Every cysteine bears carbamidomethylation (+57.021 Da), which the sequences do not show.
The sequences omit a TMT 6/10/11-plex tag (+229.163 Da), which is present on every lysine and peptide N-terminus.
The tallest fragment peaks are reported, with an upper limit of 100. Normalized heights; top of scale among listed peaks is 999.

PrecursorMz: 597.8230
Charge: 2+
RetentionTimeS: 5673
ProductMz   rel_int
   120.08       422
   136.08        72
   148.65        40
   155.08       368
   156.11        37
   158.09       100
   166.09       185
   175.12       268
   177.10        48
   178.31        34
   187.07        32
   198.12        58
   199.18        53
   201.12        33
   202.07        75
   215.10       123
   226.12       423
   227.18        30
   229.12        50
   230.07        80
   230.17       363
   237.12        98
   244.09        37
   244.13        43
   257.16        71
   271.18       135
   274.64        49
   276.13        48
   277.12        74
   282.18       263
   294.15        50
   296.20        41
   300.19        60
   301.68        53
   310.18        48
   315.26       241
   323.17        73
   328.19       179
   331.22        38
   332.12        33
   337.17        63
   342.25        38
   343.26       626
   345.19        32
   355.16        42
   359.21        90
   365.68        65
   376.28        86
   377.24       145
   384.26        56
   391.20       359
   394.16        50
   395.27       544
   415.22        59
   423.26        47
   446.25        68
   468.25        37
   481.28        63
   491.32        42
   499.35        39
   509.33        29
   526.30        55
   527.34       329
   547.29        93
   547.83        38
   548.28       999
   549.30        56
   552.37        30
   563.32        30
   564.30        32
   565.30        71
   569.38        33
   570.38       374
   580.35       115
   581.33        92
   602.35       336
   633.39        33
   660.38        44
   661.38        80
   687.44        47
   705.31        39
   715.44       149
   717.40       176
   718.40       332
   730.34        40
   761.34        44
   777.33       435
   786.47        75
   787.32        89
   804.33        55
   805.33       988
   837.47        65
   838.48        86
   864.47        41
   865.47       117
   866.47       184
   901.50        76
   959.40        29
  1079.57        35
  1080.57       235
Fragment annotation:
166.09	y1
294.15	y2
377.24	b1
602.35	b3
715.44	b4
786.47	b5
901.50	b6
276.13	y2-H2O
277.12	y2-NH3
687.44	a4
120.08	immonium F
230.17	cleaved tag
First choice: FPQLADQF, probability 90%
Modified residues: only the fixed ones
Calculated mass: 1193.6284 Da
Share of listed intensity explained: 15%
Bond coverage: 6 of 7
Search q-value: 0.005
Observed mass: 1193.631 Da

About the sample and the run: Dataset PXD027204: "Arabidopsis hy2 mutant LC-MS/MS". The biological source of the sample is Arabidopsis thaliana. Experimental condition: strain: Col-4; material: seedlings; genotype: wild type; medium: half-strength Murashige and Skoog, 1% sucrose, agar; fraction: 5. The protease here was trypsin. The spectra come from Orbitrap Fusion Lumos, and fragmentation was by HCD.